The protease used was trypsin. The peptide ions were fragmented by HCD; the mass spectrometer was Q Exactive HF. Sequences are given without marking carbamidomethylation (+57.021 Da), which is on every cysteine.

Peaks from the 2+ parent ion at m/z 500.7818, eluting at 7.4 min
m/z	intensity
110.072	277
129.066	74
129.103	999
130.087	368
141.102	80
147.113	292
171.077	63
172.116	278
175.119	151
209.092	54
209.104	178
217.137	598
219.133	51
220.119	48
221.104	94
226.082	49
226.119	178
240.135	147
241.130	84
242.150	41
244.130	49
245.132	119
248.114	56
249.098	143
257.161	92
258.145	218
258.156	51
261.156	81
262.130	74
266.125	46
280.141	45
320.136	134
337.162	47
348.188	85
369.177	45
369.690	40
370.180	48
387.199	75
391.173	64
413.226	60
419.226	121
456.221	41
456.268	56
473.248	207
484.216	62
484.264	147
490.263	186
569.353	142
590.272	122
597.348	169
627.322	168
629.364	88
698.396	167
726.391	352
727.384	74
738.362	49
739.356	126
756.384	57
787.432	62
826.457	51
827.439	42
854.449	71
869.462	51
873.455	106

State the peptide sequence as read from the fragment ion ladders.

The neutral mass of the precursor (m/z 500.7818, 2+) is 999.549 Da.

b series, reading in from the N-terminus, initial value a proton (1.007):
b 413.226: +412.219 = a gap, left open
b 484.264: +71.038 = A
b 597.348: +113.084 = L/I
b 726.391: +129.043 = E
b 854.449: +128.058 = Q
MH+ - H2O - last b ion: 128.10 = K

Result: [412.219]ALEQK, incomplete where a mass is shown. L = Leu or Ile.

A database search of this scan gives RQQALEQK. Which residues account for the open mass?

412.219 Da is RQQ, whose residues add up to 412.218.
The peptide's calculated mass is 999.546 Da.

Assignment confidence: probable, 95%
Ion assignments:
mz,ion
129.10,y1-18
130.09,y1-17
147.11,y1
257.16,y2-18
258.15,y2-17
413.23,b3
456.27,a4
484.26,b4
569.35,a5
597.35,b5
698.40,a6
726.39,b6
826.46,a7
854.45,b7